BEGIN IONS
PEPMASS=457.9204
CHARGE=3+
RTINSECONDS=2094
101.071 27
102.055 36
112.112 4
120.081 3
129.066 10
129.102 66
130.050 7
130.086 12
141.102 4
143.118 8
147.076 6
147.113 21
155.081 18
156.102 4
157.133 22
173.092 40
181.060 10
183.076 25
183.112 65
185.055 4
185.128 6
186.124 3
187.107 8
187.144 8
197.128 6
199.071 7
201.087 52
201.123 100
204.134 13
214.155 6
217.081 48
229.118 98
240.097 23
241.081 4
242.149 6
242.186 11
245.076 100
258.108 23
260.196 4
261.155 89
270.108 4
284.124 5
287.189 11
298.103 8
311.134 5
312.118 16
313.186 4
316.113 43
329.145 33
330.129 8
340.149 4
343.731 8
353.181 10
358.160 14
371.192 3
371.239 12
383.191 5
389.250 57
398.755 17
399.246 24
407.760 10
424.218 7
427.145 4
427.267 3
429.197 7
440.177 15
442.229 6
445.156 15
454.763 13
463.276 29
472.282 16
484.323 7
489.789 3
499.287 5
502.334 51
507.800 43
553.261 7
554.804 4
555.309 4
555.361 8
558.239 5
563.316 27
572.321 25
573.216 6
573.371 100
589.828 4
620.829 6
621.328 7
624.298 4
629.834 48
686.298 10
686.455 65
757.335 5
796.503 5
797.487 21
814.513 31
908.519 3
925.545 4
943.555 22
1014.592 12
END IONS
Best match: LDEAEQIALKGGK (50%) or LDEAEQLALKGGK (50%)
Fragment ions (first sequence): Imm-Q 101.071 | Imm-E 102.055 | y1-H2O 129.102 | y1-NH3 130.086 | y1 147.113 | internal IA-CO 157.133 | internal EA-CO 173.092 | internal EA-H2O 183.076 | internal IA 185.128 | y2-H2O 186.124 | y2-NH3 187.107 | internal EA 201.087 | a2 201.123 | y2 204.134 | internal QI-CO 214.155 | internal DE-CO 217.081 | b2 229.118 | internal EQ-H2O 240.097 | internal QI 242.149 | internal LK 242.186 | internal DE 245.076 | internal EQ 258.108 | y3 261.155 | y6++ 287.189 | internal DEA-H2O 298.103 | internal AEQ-H2O 311.134 | internal EAE-H2O 312.118 | internal QIA 313.186 | internal DEA 316.113 | internal AEQ 329.145 | internal EAE 330.129 | b3-H2O 340.149 | y7++ 343.731 | internal EQI-H2O 353.181 | b3 358.160 | internal EQI 371.192 | y4-H2O 371.239 | y4 389.250 | y8-NH3++ 399.246 | y8++ 407.760 | b4 429.197 | internal AEQI 442.229 | internal DEAE 445.156 | y9-H2O++ 463.276 | y9++ 472.282 | y10-NH3++ 499.287 | y5 502.334 | y10++ 507.800 | b5 558.239 | y11-H2O++ 563.316 | y11++ 572.321 | y6 573.371 | y12-H2O++ 620.829 | y12-H2O++ iso1 621.328 | y12++ 629.834 | b6 686.298 | y7 686.455 | y8-NH3 797.487 | y8 814.513 | y9-H2O 925.545 | y9 943.555 | y10 1014.592

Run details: The sample analysed here came from Homo sapiens. Sample details: method: strong cation exchange fractionation; extract: strong cation exchange peptide fraction; fraction: SCX fraction 3. Protein digestion was performed with trypsin. Fragmentation technique: HCD.